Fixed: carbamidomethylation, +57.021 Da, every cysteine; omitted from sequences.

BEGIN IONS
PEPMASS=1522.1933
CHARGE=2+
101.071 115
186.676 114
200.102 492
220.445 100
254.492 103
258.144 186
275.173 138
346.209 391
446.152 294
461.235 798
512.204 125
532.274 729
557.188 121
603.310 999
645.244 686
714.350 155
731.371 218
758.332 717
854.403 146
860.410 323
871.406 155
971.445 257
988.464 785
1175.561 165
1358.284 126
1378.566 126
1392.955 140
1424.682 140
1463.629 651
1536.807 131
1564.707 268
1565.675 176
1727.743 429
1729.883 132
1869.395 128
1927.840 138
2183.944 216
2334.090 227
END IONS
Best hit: AQNSEDILMNSLYTSSDSVQEQAADAQK (99%)
Theoretical neutral mass: 3042.3724 Da | From protein: Acetyl-CoA carboxylase, putative (Tb08.10K10.720, Q57YR7) | Position in protein: 1338-1365 | Protein's organism: Trypanosoma brucei | Neutral mass: 3042.372 Da | Stretches of unproven order: A1-Q2, N3-D6, M9-L12, T14-V19, Q27-K28
Ion assignments: 275.173 is y2, 346.209 is y3, 461.235 is y4, 532.274 is y5, 603.310 is y6, 731.371 is y7, 860.410 is y8, 988.464 is y9, 1564.707 is y15, 1727.743 is y16, 200.102 is b2, 645.244 is b6, 758.332 is b7, 871.406 is b8, 2183.944 is b20, 258.144 is y2-NH3, 714.350 is y7-NH3, 971.445 is y9-NH3, 512.204 is b5-H2O, 854.403 is b8-NH3, 446.152 is NSED internal, 101.071 is imm Q

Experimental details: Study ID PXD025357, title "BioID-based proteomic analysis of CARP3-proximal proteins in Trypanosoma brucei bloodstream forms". This one is from Trypanosoma brucei. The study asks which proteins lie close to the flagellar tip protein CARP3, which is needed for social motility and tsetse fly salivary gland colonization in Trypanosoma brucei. Experimental condition: material: cells; time: bloodstream form. Cleavage enzyme: trypsin. For these measurements the instrument was Q Exactive. Where isotope peaks gave a fragment's charge, it was converted to its singly charged m/z.